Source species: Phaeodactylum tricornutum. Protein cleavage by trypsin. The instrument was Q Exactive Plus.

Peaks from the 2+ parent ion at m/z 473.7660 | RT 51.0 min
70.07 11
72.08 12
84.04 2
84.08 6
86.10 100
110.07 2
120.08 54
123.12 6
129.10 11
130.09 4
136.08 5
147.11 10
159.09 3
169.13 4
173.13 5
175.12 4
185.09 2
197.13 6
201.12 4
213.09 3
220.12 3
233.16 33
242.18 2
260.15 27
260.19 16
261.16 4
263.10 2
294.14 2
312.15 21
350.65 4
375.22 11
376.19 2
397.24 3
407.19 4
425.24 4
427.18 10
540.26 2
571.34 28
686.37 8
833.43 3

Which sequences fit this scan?
LFDPVDLK (prob. 0.99)

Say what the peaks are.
[(147.11, "y1"), (260.19, "y2"), (375.22, "y3"), (571.34, "y5"), (686.37, "y6"), (833.43, "y7"), (261.16, "b2"), (376.19, "b3"), (129.10, "y1-H2O"), (130.09, "y1-NH3"), (242.18, "y2-H2O"), (233.16, "a2"), (169.13, "int PV-CO"), (185.09, "int DP-CO"), (197.13, "int PV"), (213.09, "int DP"), (263.10, "int FD"), (312.15, "int DPV"), (425.24, "int PVDL"), (427.18, "int DPVD"), (70.07, "Imm-P"), (72.08, "Imm-V"), (84.08, "Imm-K-NH3"), (86.10, "Imm-L/I"), (120.08, "Imm-F")]

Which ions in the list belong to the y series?
y1, y2, y3, y5, y6 and y7.

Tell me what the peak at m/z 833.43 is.
The peak at m/z 833.43 is the ion y7, which here means the last 7 residues (FDPVDLK), charge 1+.

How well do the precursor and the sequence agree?
The error is +0.3 ppm relative to the theoretical m/z of 473.7658.